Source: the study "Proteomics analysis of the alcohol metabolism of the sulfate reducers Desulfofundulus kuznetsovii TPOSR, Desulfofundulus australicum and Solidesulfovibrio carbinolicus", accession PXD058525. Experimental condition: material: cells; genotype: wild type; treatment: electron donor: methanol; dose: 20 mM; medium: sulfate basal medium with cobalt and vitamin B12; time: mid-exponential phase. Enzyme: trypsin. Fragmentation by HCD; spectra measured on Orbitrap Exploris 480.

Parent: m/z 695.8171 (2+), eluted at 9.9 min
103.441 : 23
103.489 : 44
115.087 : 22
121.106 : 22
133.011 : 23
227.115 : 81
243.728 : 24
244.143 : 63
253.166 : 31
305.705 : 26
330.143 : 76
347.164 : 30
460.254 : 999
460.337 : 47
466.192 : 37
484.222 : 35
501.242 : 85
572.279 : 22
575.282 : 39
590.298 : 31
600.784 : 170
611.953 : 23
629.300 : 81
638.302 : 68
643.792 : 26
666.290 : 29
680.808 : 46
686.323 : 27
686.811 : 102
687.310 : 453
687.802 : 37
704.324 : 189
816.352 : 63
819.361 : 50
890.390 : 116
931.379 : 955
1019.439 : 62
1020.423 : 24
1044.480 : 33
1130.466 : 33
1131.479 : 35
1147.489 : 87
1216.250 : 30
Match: SRQEADEDLRGD
Conf.: very strong
Mods: none; Calculated monoisotopic mass: 1389.6120 Da; Explained intensity: 87%; Backbone bonds with an ion: 10 of 11; From protein: RNA polymerase-binding transcription factor DksA (dksA, A0A4P6HS17); Position in protein: 109-120; Precursor neutral mass: 1389.620 Da
Interpreted peaks:
b2-NH3 227.115
b2 244.143
y3-NH3 330.143
y3 347.164
y4 460.254
b8²⁺ 466.192
b4-NH3 484.222
b4 501.242
b5 572.279
y5 575.282
b10²⁺ 600.784
b11²⁺ 629.300
y11-NH3²⁺ 643.792
y6-H2O 686.323
parent-H2O²⁺ 686.811
b6 687.310
y6 704.324
b7 816.352
y7 819.361
y8 890.390
b8 931.379
y9 1019.439
y10-NH3 1130.466
y10-NH3 M+1 1131.479
y10 1147.489